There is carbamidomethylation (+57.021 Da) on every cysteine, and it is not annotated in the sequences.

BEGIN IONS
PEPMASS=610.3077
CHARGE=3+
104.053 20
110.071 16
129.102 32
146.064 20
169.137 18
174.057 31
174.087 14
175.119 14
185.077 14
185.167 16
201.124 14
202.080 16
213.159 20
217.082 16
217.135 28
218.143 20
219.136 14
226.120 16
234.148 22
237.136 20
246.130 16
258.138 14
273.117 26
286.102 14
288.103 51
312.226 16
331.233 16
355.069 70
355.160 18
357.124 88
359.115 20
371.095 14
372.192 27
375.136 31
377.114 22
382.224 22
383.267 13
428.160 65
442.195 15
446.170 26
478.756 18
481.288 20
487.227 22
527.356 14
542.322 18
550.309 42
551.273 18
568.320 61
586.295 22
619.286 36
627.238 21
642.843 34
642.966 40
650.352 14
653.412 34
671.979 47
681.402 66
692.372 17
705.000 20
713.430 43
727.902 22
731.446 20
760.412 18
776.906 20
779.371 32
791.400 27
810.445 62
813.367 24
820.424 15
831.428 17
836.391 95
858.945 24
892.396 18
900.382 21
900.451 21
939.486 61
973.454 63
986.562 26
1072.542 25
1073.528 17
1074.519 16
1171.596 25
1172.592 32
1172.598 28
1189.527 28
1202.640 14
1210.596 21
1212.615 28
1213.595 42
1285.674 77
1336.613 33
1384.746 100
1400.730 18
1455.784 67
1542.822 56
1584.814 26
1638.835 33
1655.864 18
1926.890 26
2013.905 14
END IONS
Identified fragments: y2 = 234.148, y8 = 779.371, y9 = 836.391, y10 = 973.454, y10++ = 487.227, y12 = 1171.596, y12++ = 586.295, y13++ = 642.843, y14++ = 692.372, y15++ = 727.902, y17 = 1655.864, b1 = 174.057, b2 = 288.103, b3 = 375.136, b4 = 446.170, y1-H2O = 129.102, y17-NH3 = 1638.835, b3-H2O = 357.124, b4-H2O = 428.160, a1 = 146.064, int(NSA) = 273.117, int(NSAV) = 372.192, int(AVIV) = 383.267, Imm-M = 104.053, Imm-H = 110.071, y12 M+1 = 1172.592, y12 M+1 = 1172.598
Proposed peptides:
- [+42.0106]-MNSAVIVVHGGGASCISK | 0.99
PTMs: acetylation on the N-terminus
Theoretical neutral mass: 1827.8971 Da
Precursor error: +2.3 ppm
Bonds covered: 10 of 17
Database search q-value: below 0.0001

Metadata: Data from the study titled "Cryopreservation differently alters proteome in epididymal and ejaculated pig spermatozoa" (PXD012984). Sample: Sus scrofa domesticus. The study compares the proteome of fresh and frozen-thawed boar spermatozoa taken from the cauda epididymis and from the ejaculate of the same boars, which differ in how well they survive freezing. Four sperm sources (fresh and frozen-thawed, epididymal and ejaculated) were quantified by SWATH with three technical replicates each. The sample: material: spermatozoa. Protein digestion was performed with trypsin. MS/MS acquired on TripleTOF 5600.